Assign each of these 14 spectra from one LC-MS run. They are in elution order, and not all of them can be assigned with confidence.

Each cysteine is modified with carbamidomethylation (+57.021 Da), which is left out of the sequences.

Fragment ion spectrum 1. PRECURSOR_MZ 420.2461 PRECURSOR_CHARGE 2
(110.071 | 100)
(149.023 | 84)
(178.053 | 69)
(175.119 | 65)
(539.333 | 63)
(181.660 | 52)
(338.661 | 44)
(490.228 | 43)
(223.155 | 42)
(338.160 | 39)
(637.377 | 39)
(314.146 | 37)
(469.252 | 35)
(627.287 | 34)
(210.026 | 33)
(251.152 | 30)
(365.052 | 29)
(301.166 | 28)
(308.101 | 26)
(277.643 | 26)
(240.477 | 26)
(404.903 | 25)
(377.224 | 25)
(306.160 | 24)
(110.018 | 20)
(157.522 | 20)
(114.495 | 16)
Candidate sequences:
1) SGRPAPVR (weak)
Ions assigned:
- 175.119: y1+
- 539.333: y5+
- 469.252: b5+
- 301.166: b3+

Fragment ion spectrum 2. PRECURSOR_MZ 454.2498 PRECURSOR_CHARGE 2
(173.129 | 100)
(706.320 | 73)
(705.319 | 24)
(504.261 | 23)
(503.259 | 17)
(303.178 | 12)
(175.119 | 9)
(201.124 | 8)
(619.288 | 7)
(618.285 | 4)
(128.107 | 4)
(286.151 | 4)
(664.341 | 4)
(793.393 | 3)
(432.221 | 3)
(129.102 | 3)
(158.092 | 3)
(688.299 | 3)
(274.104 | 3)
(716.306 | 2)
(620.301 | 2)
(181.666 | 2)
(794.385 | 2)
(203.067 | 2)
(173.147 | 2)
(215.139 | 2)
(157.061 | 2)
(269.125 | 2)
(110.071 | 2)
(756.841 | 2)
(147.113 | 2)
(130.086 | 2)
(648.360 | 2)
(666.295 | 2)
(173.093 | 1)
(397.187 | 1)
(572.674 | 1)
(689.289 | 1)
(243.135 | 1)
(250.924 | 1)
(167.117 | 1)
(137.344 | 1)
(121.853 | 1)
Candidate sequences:
1) KMTATEVK (weak)
Ions assigned:
- 432.221: b4+
- 129.102: y1-H2O+
- 147.113: y1+
- 130.086: y1-NH3+
- 648.360: y6+

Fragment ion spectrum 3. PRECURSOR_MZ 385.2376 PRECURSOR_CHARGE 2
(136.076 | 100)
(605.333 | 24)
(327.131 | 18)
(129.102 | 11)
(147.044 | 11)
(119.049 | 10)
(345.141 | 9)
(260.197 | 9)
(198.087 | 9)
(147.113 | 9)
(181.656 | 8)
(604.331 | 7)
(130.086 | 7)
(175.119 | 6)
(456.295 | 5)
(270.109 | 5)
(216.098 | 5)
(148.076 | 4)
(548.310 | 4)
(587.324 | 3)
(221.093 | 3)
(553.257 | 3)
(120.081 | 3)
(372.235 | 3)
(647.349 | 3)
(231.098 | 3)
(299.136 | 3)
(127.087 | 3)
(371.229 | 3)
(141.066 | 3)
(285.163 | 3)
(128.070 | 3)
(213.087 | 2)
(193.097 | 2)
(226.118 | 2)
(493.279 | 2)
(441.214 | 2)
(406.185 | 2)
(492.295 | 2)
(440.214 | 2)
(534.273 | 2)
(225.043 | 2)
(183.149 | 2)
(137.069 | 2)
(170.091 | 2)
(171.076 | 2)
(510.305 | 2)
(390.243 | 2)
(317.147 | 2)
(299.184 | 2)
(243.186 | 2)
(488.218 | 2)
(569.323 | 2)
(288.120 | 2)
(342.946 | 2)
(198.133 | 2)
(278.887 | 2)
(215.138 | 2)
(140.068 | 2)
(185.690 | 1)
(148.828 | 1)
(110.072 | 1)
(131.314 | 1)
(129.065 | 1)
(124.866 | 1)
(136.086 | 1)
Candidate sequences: no peptide assigned

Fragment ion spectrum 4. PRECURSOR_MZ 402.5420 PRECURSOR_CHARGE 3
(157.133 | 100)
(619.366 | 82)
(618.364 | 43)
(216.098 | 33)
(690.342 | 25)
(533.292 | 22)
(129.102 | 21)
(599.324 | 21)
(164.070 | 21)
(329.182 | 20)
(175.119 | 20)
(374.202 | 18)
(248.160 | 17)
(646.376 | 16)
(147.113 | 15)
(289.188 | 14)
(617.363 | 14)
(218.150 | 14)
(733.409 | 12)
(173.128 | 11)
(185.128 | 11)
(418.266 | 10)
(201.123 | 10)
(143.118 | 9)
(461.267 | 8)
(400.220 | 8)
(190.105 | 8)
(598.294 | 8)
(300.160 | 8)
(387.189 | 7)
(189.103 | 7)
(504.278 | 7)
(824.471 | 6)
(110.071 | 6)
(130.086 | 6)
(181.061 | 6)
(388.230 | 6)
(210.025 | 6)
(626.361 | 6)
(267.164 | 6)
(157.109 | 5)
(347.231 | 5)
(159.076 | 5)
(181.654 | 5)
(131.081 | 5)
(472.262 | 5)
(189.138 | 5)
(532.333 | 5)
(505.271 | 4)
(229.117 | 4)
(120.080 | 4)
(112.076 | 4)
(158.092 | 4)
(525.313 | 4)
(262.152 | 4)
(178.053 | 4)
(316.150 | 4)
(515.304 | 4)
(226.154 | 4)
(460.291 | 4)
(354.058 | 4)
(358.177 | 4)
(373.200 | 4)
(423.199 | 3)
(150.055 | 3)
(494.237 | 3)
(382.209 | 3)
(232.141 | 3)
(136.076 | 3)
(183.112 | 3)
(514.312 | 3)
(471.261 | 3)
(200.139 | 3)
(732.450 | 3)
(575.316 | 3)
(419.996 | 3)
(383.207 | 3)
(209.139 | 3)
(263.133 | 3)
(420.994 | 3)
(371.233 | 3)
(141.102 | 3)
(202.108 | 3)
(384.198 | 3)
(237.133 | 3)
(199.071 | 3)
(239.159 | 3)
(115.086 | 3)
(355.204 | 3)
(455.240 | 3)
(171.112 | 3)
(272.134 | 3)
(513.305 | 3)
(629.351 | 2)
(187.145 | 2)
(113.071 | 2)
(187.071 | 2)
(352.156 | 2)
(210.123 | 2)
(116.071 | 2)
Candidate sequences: no confident match
A peptide near this m/z would explain some peaks: ASLDAVTK, 2+, precursor 402.73. Ions: y1+ 147.113, b2+ 159.076, y2+ 248.160, y3+ 347.231, b4+ 387.189, y4+ 418.266, y5+ 533.292, y6+ 646.376, y7+ 733.409

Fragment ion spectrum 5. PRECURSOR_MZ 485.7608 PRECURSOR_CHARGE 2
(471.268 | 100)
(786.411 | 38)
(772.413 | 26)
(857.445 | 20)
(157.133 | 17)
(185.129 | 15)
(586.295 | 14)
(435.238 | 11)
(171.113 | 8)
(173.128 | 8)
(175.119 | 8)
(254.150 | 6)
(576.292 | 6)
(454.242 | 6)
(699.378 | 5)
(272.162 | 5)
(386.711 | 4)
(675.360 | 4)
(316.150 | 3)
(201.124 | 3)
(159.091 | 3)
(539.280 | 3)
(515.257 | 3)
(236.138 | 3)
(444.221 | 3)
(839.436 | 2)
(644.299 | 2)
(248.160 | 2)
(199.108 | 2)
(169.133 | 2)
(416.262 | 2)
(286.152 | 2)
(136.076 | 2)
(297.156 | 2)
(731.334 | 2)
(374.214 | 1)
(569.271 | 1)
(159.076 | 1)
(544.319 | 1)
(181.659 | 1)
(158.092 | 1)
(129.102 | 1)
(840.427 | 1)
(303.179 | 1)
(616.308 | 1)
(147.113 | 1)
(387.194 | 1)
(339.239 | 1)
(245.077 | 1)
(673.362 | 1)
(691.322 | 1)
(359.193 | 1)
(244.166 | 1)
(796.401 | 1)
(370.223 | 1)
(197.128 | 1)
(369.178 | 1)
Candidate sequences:
1) TPPVCGALR (strong)
Formula: C41H71N13O12S
Calculated mass: 969.5066 Da
Precursor error: +0.5 ppm
Bonds covered: 6 of 8
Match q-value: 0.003
Protein match: Esterase LipC (lipC, P96402)
Protein's organism: Mycobacterium tuberculosis
Ions assigned:
- 772.413: y7+
- 435.238: y8++
- 171.113: a2+
- 175.119: y1+
- 576.292: y5+
- 386.711: y7++
- 675.360: y6+
- 199.108: b2+
- 416.262: y4+
- 158.092: y1-NH3+
- 796.401: b8+
Probable co-eluting peptide: SRAEAESWYQTK, 3+, precursor 485.90. Ions: y1+ 147.113, y2+ 248.160, b4+ 444.221, b5+ 515.257, y4+ 539.280, b6+ 644.299, b7+ 731.334

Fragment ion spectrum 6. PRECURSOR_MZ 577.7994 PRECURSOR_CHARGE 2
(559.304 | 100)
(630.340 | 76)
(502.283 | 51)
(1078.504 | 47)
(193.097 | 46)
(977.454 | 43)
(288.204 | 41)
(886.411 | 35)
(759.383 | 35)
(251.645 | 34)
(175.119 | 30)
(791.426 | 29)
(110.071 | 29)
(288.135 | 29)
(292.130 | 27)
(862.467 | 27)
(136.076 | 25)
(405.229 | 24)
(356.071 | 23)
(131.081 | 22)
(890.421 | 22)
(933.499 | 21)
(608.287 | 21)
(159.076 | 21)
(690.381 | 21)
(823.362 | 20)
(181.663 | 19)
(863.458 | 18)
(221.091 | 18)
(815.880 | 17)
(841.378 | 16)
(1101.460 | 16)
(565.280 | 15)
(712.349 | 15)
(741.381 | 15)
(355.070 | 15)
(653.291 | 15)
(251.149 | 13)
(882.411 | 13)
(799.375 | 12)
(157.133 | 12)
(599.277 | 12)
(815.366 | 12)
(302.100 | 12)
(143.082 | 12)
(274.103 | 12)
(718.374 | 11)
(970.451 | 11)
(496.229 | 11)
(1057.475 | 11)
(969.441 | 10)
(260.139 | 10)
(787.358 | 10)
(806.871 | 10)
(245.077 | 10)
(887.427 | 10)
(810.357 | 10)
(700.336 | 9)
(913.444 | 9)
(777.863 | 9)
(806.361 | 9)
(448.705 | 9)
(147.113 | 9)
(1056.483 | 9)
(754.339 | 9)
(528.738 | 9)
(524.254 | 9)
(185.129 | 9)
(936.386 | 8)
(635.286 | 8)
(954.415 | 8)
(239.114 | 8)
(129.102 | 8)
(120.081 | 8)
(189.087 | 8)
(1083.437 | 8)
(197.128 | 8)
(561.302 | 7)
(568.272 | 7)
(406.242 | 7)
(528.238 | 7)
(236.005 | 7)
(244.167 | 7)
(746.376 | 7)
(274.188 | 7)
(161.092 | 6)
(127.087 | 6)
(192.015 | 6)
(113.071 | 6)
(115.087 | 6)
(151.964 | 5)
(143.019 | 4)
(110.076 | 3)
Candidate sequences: not identified
A peptide near this m/z would explain some peaks: TGDEIHTSMEAGPMVR, 3+, precursor 577.60. Ions: b2+ 159.076, y1+ 175.119, b3+ 274.103, y2+ 274.188, y3+ 405.229, y4+ 502.283, y5+ 559.304, y6+ 630.340, b6+ 653.291, b7+ 754.339, y7+ 759.383, y8+ 890.421, y9+ 977.454, y10+ 1078.504

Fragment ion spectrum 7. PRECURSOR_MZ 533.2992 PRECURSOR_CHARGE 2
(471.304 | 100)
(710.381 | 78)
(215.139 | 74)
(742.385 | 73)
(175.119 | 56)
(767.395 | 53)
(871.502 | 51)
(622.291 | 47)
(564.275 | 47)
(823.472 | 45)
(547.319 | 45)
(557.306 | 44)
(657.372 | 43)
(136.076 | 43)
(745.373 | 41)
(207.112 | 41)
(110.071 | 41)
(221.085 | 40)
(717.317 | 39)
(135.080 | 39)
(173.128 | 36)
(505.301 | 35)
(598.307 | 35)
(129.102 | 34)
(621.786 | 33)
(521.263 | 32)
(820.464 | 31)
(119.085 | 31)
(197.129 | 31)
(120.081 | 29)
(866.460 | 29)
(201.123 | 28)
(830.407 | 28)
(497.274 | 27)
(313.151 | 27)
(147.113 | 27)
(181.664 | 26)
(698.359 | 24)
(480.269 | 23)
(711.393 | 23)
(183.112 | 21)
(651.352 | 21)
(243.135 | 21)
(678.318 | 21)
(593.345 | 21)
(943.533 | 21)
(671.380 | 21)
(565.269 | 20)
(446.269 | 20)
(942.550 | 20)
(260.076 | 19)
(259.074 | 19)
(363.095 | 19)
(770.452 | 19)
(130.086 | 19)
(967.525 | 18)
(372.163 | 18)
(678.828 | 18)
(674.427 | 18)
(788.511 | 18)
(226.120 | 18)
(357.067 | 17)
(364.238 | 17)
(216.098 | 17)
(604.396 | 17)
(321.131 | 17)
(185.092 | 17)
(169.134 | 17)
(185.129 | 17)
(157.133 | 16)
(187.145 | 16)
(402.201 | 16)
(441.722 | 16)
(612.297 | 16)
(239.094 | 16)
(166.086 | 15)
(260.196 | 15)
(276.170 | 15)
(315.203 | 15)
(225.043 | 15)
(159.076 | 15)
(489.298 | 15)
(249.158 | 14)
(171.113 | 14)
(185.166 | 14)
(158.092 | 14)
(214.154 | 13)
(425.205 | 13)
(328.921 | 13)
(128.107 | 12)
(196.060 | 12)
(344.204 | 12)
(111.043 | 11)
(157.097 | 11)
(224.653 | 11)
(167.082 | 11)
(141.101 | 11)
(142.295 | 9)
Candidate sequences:
1) ELLYTAVTR (strong)
Formula: C48H80N12O15
Calculated mass: 1064.5866 Da
Precursor error: -2.6 ppm
Bonds covered: 6 of 8
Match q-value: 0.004
Protein match: RecBCD enzyme subunit RecD (recD, P9WHJ1)
Protein's organism: Mycobacterium tuberculosis
Ions assigned:
- 710.381: y6+
- 215.139: a2+
- 175.119: y1+
- 823.472: y7+
- 547.319: y5+
- 136.076: imm Y
- 243.135: b2+
- 446.269: y4+
- 276.170: y2+
- 158.092: y1-NH3+

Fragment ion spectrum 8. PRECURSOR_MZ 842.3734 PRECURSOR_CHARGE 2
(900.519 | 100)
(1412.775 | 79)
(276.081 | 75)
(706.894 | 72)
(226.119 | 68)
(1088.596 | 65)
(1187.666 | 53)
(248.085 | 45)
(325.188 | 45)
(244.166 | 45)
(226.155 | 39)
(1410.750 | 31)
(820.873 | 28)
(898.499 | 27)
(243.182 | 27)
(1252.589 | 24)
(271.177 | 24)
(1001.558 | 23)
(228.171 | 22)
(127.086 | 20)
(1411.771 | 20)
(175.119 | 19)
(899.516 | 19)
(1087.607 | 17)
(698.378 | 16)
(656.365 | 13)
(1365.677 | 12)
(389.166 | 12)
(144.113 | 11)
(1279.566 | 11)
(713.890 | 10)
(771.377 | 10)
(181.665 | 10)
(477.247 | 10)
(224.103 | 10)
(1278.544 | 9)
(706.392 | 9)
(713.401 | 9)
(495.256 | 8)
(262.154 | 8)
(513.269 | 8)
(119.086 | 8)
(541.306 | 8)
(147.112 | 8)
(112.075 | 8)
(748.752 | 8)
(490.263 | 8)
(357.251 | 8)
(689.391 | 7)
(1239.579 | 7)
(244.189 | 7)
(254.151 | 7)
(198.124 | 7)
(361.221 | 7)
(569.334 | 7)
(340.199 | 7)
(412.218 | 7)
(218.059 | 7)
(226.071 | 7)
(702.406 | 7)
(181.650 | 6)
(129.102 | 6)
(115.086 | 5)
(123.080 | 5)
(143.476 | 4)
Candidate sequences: not identified

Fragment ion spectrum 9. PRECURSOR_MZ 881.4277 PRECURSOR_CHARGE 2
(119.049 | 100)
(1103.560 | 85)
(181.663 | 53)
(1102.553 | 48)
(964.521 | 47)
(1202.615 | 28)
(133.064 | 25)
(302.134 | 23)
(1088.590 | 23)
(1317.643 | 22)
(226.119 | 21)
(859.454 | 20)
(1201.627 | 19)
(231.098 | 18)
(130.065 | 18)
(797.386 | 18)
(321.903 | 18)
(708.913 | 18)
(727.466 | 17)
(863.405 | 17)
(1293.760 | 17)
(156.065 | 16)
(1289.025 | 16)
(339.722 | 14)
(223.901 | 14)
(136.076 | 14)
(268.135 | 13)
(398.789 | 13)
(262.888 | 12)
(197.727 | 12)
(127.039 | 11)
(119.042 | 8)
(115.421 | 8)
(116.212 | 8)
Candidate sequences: not identified

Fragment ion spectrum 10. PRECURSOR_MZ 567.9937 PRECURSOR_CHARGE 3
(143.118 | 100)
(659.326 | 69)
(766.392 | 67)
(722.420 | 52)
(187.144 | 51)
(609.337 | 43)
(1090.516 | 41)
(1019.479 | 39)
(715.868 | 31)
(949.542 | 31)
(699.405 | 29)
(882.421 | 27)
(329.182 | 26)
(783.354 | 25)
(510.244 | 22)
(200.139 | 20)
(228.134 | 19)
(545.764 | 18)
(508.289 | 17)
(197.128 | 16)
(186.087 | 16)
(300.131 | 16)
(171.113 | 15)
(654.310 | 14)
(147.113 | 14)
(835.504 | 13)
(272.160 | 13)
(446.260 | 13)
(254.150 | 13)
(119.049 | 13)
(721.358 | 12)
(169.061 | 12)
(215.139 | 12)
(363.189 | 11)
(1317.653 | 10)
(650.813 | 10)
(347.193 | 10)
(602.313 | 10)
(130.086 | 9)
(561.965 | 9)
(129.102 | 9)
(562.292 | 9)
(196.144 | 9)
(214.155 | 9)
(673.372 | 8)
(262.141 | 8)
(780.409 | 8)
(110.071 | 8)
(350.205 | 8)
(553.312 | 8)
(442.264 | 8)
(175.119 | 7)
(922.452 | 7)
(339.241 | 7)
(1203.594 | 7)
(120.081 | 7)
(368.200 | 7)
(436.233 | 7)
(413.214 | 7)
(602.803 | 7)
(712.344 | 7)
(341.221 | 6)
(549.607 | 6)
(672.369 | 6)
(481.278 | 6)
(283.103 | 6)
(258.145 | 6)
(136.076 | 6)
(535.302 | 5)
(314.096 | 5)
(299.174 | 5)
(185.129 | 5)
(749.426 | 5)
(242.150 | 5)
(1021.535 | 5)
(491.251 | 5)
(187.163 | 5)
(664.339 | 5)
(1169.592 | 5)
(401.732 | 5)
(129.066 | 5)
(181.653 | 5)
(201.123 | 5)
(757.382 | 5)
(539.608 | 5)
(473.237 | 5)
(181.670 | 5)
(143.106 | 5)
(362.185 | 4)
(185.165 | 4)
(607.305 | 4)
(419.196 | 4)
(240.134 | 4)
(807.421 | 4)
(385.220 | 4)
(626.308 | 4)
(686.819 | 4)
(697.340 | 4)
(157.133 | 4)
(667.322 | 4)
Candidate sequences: no peptide assigned
A peptide near this m/z would explain some peaks: GITINIAHVEYQTDK, 3+, precursor 567.96. Ions: y1+ 147.113, b2+ 171.113, y2+ 262.141, b3+ 272.160, y3+ 363.189, y5+ 654.310, y6+ 783.354, y7+ 882.421, y8+ 1019.479, y9+ 1090.516, y10+ 1203.594

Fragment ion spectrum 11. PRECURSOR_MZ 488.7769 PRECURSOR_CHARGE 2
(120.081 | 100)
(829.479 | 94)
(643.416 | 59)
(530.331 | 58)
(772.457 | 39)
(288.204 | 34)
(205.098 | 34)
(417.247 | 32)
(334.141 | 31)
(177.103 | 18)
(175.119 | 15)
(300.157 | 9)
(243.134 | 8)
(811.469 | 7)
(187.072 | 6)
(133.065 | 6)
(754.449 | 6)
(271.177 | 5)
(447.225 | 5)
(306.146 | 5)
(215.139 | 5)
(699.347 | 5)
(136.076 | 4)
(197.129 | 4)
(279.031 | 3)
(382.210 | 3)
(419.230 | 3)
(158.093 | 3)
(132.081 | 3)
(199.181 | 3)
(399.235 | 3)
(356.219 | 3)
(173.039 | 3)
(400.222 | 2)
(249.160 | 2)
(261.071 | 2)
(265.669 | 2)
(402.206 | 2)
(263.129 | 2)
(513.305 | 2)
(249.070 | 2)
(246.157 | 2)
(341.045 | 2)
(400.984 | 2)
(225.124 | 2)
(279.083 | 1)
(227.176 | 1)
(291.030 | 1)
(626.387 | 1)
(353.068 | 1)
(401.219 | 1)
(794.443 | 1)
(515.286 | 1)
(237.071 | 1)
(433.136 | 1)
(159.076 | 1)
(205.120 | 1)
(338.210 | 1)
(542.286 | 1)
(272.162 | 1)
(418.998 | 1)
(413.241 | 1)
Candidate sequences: no confident match

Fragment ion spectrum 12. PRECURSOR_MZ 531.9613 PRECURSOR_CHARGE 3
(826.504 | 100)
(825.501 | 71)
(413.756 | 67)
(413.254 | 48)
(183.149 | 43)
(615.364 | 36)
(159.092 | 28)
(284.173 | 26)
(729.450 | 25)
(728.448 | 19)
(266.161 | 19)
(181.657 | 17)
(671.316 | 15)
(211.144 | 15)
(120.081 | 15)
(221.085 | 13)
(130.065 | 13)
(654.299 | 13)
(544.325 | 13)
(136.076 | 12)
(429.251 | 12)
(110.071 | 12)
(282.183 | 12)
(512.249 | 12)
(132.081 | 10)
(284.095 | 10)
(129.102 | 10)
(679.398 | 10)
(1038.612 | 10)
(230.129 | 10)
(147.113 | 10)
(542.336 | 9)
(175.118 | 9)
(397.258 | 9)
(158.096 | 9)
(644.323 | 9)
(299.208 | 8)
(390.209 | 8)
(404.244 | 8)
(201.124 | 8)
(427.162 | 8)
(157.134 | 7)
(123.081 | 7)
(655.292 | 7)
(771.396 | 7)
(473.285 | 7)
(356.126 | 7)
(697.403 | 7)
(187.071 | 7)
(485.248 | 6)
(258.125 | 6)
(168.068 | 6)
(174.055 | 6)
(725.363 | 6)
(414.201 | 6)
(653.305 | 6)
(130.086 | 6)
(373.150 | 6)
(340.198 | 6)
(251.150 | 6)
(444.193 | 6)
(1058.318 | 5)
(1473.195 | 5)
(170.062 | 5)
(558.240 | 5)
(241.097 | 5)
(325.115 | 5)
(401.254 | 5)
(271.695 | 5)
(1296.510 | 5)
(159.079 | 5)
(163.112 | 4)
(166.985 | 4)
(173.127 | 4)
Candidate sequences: not identified
A peptide near this m/z would explain some peaks: WADALGGVPLAFIHK, 3+, precursor 532.30. Ions: y1+ 147.113, b2+ 258.125, y2+ 284.173, b3+ 373.150, y3+ 397.258, y4+ 544.325, y5+ 615.364, b7+ 671.316, y6+ 728.448, y7+ 825.501, y10+ 1038.612

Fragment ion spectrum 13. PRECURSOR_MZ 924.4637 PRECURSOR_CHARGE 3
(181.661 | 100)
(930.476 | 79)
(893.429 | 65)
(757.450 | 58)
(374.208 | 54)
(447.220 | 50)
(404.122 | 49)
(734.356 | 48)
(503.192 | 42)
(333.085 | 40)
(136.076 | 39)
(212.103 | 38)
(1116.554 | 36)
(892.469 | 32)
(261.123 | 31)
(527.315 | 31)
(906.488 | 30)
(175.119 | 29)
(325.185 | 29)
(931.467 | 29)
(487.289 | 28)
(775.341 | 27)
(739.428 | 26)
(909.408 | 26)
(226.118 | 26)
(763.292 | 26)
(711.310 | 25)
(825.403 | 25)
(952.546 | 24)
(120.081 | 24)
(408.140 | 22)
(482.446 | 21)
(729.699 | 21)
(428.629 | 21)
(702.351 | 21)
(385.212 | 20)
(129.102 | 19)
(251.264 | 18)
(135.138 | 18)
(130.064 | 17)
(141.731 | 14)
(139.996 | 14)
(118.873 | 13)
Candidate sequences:
1) CGDAVPYIILPNLQTGEPVMGVADNK (strong)
Formula: C121H195N31O39S2
Calculated mass: 2770.3670 Da
Precursor error: +0.8 ppm
Bonds covered: 7 of 25
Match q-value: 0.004
Protein match: Probable PhiRv1 phage protein (Rv1580c, O06610)
Protein's organism: Mycobacterium tuberculosis
Ions assigned:
- 930.476: y9+
- 374.208: PYI internal
- 447.220: y4+
- 404.122: b4+
- 734.356: y7+
- 503.192: b5+
- 333.085: b3+
- 136.076: imm Y
- 1116.554: y11+
- 325.185: LPN internal
- 487.289: PYII internal
- 129.102: y1-H2O+

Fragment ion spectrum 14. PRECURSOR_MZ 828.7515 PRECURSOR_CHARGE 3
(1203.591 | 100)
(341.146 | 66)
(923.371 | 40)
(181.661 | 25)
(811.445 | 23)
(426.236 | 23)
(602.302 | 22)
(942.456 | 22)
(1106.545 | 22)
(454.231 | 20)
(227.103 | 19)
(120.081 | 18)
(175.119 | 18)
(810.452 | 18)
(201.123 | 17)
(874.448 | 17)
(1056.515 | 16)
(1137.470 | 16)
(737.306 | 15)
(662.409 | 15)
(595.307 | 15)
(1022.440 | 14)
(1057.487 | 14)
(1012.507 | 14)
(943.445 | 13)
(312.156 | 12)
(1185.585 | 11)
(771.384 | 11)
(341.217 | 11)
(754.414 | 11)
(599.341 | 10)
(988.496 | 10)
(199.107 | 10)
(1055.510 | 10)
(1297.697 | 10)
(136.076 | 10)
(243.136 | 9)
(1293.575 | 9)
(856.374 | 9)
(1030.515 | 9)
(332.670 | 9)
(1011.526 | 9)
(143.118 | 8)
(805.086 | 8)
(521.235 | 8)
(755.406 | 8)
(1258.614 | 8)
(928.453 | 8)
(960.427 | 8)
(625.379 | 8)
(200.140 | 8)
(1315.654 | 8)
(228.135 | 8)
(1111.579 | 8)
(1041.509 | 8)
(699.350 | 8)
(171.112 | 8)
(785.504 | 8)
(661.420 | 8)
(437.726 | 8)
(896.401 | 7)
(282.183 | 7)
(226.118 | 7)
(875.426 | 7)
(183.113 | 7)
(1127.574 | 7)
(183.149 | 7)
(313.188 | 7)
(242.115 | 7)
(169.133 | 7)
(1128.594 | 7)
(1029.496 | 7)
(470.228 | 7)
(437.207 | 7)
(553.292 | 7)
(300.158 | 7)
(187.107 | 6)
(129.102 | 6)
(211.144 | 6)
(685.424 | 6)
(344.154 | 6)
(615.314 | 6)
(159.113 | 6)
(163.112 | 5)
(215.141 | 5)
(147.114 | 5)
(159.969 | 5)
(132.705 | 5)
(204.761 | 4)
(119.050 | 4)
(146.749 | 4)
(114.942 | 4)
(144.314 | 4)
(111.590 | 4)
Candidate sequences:
1) VAGILAAAGWPLAGVDVGESESGSDR (strong)
Formula: C107H170N30O38
Calculated mass: 2483.2292 Da
Precursor error: +1.4 ppm
Bonds covered: 10 of 25
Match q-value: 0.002
Protein match: Conserved protein (Rv3046c, I6YF16)
Protein's organism: Mycobacterium tuberculosis
Ions assigned:
- 923.371: y9+
- 175.119: y1+
- 1137.470: y11+
- 737.306: y7+
- 1022.440: y10+
- 341.217: b4+
- 1293.575: y13+
- 143.118: a2+
- 521.235: y5+
- 200.140: a3+
- 228.135: b3+
- 171.112: b2+

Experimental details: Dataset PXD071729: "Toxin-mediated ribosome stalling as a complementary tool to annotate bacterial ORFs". The sample was sourced from Mycobacterium tuberculosis H37Rv. Digestion of the proteins employed trypsin. Instrument = Orbitrap Eclipse.